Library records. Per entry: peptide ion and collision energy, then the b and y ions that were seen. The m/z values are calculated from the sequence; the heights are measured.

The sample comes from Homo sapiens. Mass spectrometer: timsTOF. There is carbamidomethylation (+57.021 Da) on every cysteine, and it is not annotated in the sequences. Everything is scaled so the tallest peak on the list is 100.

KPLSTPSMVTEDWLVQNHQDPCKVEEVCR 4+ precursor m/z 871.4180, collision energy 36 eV
mz = 643.818 RelativeIntensity = 100 ion = b12++,
mz = 588.779 RelativeIntensity = 82 ion = y9++,
mz = 791.372 RelativeIntensity = 63 ion = y6,
mz = 842.444 RelativeIntensity = 61 ion = b8,
mz = 919.467 RelativeIntensity = 56 ion = y7,
mz = 941.512 RelativeIntensity = 54 ion = b9,
mz = 1271.576 RelativeIntensity = 49 ion = y20++,
mz = 527.319 RelativeIntensity = 40 ion = b5

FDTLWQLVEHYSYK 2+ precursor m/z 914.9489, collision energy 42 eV
mz = 364.150 RelativeIntensity = 100 ion = b3,
mz = 263.103 RelativeIntensity = 50 ion = b2,
mz = 663.314 RelativeIntensity = 46 ion = b5,
mz = 791.372 RelativeIntensity = 40 ion = b6,
mz = 1038.526 RelativeIntensity = 35 ion = y8,
mz = 1352.663 RelativeIntensity = 34 ion = y10,
mz = 560.271 RelativeIntensity = 33 ion = y4,
mz = 310.176 RelativeIntensity = 30 ion = y2,
mz = 826.373 RelativeIntensity = 29 ion = y6,
mz = 697.330 RelativeIntensity = 28 ion = y5,
mz = 1003.525 RelativeIntensity = 27 ion = b8,
mz = 477.234 RelativeIntensity = 26 ion = b4,
mz = 1519.722 RelativeIntensity = 24 ion = b12,
mz = 397.208 RelativeIntensity = 23 ion = y3,
mz = 1465.747 RelativeIntensity = 20 ion = y11,
mz = 1166.584 RelativeIntensity = 18 ion = y9,
mz = 1432.690 RelativeIntensity = 17 ion = b11,
mz = 925.441 RelativeIntensity = 17 ion = y7,
mz = 904.456 RelativeIntensity = 15 ion = b7,
mz = 1132.567 RelativeIntensity = 11 ion = b9

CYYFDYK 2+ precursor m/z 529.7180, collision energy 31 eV
mz = 572.271 RelativeIntensity = 100 ion = y4,
mz = 735.335 RelativeIntensity = 60 ion = y5,
mz = 310.176 RelativeIntensity = 48 ion = y2,
mz = 324.101 RelativeIntensity = 42 ion = b2,
mz = 898.398 RelativeIntensity = 38 ion = y6,
mz = 634.233 RelativeIntensity = 18 ion = b4,
mz = 487.165 RelativeIntensity = 15 ion = b3,
mz = 425.203 RelativeIntensity = 9 ion = y3

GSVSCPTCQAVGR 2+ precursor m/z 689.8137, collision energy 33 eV
mz = 888.436 RelativeIntensity = 100 ion = y8,
mz = 331.161 RelativeIntensity = 77 ion = b4,
mz = 402.246 RelativeIntensity = 70 ion = y4,
mz = 690.335 RelativeIntensity = 47 ion = y6,
mz = 491.192 RelativeIntensity = 42 ion = b5,
mz = 588.245 RelativeIntensity = 40 ion = b6,
mz = 689.292 RelativeIntensity = 40 ion = b7,
mz = 331.209 RelativeIntensity = 39 ion = y3,
mz = 530.305 RelativeIntensity = 38 ion = y5,
mz = 232.140 RelativeIntensity = 37 ion = y2,
mz = 1048.419 RelativeIntensity = 33 ion = b10,
mz = 791.383 RelativeIntensity = 32 ion = y7,
mz = 244.129 RelativeIntensity = 31 ion = b3,
mz = 1147.487 RelativeIntensity = 28 ion = b11,
mz = 977.382 RelativeIntensity = 27 ion = b9,
mz = 1135.498 RelativeIntensity = 26 ion = y10,
mz = 1048.466 RelativeIntensity = 23 ion = y9,
mz = 1234.567 RelativeIntensity = 16 ion = y11

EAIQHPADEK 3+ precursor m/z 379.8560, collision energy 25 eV
mz = 504.759 RelativeIntensity = 100 ion = y9++,
mz = 462.219 RelativeIntensity = 71 ion = y4,
mz = 824.390 RelativeIntensity = 71 ion = y7,
mz = 276.155 RelativeIntensity = 70 ion = y2,
mz = 862.405 RelativeIntensity = 61 ion = b8,
mz = 348.669 RelativeIntensity = 57 ion = y6++,
mz = 391.182 RelativeIntensity = 55 ion = y3,
mz = 559.272 RelativeIntensity = 48 ion = y5,
mz = 696.331 RelativeIntensity = 30 ion = y6

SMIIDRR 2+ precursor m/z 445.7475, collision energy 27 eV
mz = 446.247 RelativeIntensity = 100 ion = y3,
mz = 331.220 RelativeIntensity = 46 ion = y2,
mz = 332.164 RelativeIntensity = 32 ion = b3,
mz = 559.331 RelativeIntensity = 29 ion = y4,
mz = 716.376 RelativeIntensity = 19 ion = b6,
mz = 445.248 RelativeIntensity = 17 ion = b4,
mz = 219.080 RelativeIntensity = 17 ion = b2,
mz = 672.415 RelativeIntensity = 10 ion = y5,
mz = 560.275 RelativeIntensity = 6 ion = b5,
mz = 803.456 RelativeIntensity = 3 ion = y6

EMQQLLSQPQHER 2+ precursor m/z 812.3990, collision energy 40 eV
mz = 666.332 RelativeIntensity = 100 ion = y5,
mz = 743.376 RelativeIntensity = 65 ion = b6,
mz = 304.162 RelativeIntensity = 64 ion = y2,
mz = 1107.591 RelativeIntensity = 55 ion = y9,
mz = 958.466 RelativeIntensity = 47 ion = b8,
mz = 1363.708 RelativeIntensity = 43 ion = y11,
mz = 830.408 RelativeIntensity = 42 ion = b7,
mz = 630.292 RelativeIntensity = 42 ion = b5,
mz = 881.422 RelativeIntensity = 41 ion = y7,
mz = 517.208 RelativeIntensity = 39 ion = b4,
mz = 1235.649 RelativeIntensity = 32 ion = y10,
mz = 794.390 RelativeIntensity = 28 ion = y6,
mz = 994.506 RelativeIntensity = 25 ion = y8

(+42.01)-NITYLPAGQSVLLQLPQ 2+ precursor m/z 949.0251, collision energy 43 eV
mz = 371.193 RelativeIntensity = 100 ion = b3,
mz = 244.129 RelativeIntensity = 74 ion = y2,
mz = 270.145 RelativeIntensity = 72 ion = b2,
mz = 598.356 RelativeIntensity = 62 ion = y5,
mz = 647.340 RelativeIntensity = 54 ion = b5,
mz = 1363.794 RelativeIntensity = 36 ion = y13,
mz = 357.213 RelativeIntensity = 35 ion = y3,
mz = 1250.710 RelativeIntensity = 27 ion = y12

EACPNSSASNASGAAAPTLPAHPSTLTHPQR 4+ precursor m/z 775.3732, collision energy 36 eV
mz = 826.947 RelativeIntensity = 100 ion = y15++,
mz = 400.230 RelativeIntensity = 45 ion = y3,
mz = 671.355 RelativeIntensity = 39 ion = y12++,
mz = 727.897 RelativeIntensity = 35 ion = y13++,
mz = 1036.553 RelativeIntensity = 34 ion = y9,
mz = 1005.529 RelativeIntensity = 33 ion = y20++,
mz = 587.310 RelativeIntensity = 29 ion = y10++,
mz = 572.213 RelativeIntensity = 28 ion = b5,
mz = 962.013 RelativeIntensity = 27 ion = y19++,
mz = 897.984 RelativeIntensity = 26 ion = y17++,
mz = 862.466 RelativeIntensity = 24 ion = y16++,
mz = 1141.585 RelativeIntensity = 23 ion = y23++,
mz = 778.421 RelativeIntensity = 23 ion = y14++,
mz = 933.503 RelativeIntensity = 19 ion = y18++,
mz = 1244.649 RelativeIntensity = 18 ion = y11,
mz = 659.245 RelativeIntensity = 18 ion = b6,
mz = 361.118 RelativeIntensity = 17 ion = b3,
mz = 1041.048 RelativeIntensity = 16 ion = y21++,
mz = 904.346 RelativeIntensity = 15 ion = b9,
mz = 1176.459 RelativeIntensity = 15 ion = b12,
mz = 1341.702 RelativeIntensity = 15 ion = y12,
mz = 1304.517 RelativeIntensity = 14 ion = b14,
mz = 1233.480 RelativeIntensity = 14 ion = b13,
mz = 1089.427 RelativeIntensity = 13 ion = b11,
mz = 1375.554 RelativeIntensity = 10 ion = b15,
mz = 1446.591 RelativeIntensity = 9 ion = b16,
mz = 817.315 RelativeIntensity = 9 ion = b8,
mz = 1018.389 RelativeIntensity = 9 ion = b10,
mz = 638.337 RelativeIntensity = 8 ion = y5,
mz = 1080.492 RelativeIntensity = 7 ion = b23++

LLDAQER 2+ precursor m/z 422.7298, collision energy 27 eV
mz = 618.284 RelativeIntensity = 100 ion = y5,
mz = 503.257 RelativeIntensity = 54 ion = y4,
mz = 731.368 RelativeIntensity = 24 ion = y6,
mz = 227.175 RelativeIntensity = 11 ion = b2,
mz = 413.239 RelativeIntensity = 9 ion = b4,
mz = 342.202 RelativeIntensity = 8 ion = b3